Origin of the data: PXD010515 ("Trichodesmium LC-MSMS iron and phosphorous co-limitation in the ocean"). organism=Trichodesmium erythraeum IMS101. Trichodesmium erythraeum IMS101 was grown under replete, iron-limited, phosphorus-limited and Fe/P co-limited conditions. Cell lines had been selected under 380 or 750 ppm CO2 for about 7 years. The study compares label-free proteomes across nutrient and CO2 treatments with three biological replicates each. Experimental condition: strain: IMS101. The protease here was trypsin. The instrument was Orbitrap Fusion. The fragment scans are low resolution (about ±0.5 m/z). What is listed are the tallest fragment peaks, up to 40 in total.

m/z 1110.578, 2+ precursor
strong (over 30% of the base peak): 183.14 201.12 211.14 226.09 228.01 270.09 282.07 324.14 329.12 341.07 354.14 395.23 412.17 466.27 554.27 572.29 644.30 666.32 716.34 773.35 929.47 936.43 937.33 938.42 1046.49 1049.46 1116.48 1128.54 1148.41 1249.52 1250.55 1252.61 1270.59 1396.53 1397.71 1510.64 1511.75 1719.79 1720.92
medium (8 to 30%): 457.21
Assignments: y_4 (572.29), y_6 +SN (773.35), y_7 +Y (936.43), y_8 +I (1049.46), y_9 +V (1148.41), y_10 +T (1249.52), y_11 +F (1396.53), y_14 +PLL (1719.79), b_4 (329.12), y_4-H2O (554.27), b_5-H2O (412.17), y_10 isotope (1250.55), y_11 isotope (1397.71)
Proposed peptide: AAGETAPLLFTVIYSNNWPR
Confidence in the match: probable, 90%
Mods: none
Molecular formula: C103H154N26O29
Theoretical neutral mass: 2219.1375 Da
Backbone bonds with an ion: 9 of 19
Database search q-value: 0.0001
Source protein: Phosphate transport system permease protein PstA (Tery_3539, Q10YP8)
Observed mass: 2219.141 Da
Residues whose order the peaks leave open: A1-E4, T5-A6, P7-L9, S15-N16, N17-R20